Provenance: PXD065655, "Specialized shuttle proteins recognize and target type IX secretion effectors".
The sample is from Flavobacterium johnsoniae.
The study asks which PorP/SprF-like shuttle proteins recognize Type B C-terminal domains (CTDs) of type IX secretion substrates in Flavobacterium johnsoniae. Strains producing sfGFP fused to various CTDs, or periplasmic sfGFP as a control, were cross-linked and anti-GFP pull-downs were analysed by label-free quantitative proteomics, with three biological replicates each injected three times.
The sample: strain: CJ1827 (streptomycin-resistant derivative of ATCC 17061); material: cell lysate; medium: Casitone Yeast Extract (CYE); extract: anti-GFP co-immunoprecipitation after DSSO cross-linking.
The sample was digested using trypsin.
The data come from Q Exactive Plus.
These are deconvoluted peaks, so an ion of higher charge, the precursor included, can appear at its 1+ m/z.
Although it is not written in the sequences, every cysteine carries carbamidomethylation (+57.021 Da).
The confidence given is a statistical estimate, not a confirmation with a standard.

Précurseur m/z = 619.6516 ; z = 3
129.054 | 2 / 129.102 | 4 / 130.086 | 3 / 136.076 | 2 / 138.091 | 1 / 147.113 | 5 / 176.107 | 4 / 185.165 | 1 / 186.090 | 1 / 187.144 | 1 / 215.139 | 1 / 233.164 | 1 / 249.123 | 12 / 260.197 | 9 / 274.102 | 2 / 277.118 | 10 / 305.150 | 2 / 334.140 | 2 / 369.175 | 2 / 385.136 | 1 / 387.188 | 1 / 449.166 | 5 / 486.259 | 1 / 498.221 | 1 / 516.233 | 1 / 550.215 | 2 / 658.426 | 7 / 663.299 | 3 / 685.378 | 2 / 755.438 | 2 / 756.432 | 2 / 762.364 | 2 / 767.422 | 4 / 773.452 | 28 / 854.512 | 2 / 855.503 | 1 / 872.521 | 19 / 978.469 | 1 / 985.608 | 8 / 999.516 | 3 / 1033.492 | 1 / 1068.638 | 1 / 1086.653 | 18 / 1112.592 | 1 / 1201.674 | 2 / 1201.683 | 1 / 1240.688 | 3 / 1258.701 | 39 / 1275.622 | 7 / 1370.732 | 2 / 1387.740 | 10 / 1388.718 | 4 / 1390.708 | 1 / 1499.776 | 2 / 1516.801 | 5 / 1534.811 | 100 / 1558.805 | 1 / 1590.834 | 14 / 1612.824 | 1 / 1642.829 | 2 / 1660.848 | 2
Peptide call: LEDEKN[Deamidated]FTARTYQIK
Probability: 45%
Not ruled out: LEDEKNFTARTYQ[Deamidated]IK [10%]
The peaks do not settle the modification site.
Explained peaks, taking the likeliest candidate:
mz,ion
147.113,y1
260.197,y2
1370.732,y11
1499.776,y12
129.102,y1-H2O
130.086,y1-NH3
516.233,b9-H2O 2+
215.139,a2
136.076,Imm-Y